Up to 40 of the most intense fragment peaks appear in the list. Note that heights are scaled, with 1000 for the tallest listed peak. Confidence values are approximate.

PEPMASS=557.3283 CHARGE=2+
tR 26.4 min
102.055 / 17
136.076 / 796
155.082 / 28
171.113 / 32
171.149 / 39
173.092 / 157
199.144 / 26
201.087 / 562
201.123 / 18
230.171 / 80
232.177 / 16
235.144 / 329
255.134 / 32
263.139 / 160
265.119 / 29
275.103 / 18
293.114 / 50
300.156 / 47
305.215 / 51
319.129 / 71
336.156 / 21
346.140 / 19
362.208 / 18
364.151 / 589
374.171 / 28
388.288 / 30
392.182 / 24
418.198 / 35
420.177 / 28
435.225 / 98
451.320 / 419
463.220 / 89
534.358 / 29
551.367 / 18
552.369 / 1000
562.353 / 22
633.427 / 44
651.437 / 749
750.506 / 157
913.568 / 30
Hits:
* AEYVVTK[TMTpro] [98%]
Theoretical neutral mass: 1112.6402 Da
Precursor error: +1.6 ppm
Matched intensity: 93%
Cleavages seen: 5 of 6
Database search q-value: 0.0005
Protein match: NADH dehydrogenase [ubiquinone] iron-sulfur protein 7, mitochondrial (Ndufs7, Q9DC70)
Position in protein: 71-77
Taxon: Mus musculus
Measured neutral mass: 1112.642 Da
Identified fragments: [(102.06, "Imm-E"), (136.08, "Imm-Y"), (171.15, "internal VV-CO"), (173.09, "a2"), (199.14, "internal VV"), (201.09, "b2"), (201.12, "internal VT"), (235.14, "internal YV-CO"), (263.14, "internal YV"), (265.12, "internal EY-CO"), (275.10, "internal EY-H2O"), (293.11, "internal EY"), (305.22, "tag ion"), (336.16, "a3"), (346.14, "b3-H2O"), (362.21, "internal YVV"), (364.15, "b3"), (374.17, "internal EYV-H2O"), (392.18, "internal EYV"), (435.23, "a4"), (451.32, "y1"), (463.22, "b4"), (534.36, "y2-H2O"), (552.37, "y2"), (633.43, "y3-H2O"), (651.44, "y3"), (750.51, "y4"), (913.57, "y5")]

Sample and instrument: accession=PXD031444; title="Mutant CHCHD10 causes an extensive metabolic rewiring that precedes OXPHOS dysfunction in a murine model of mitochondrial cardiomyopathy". The biological source of the sample is Mus musculus. Sample details: material: heart. The enzyme used for digestion was trypsin. Spectra from Orbitrap Fusion Lumos, fragmentation method HCD.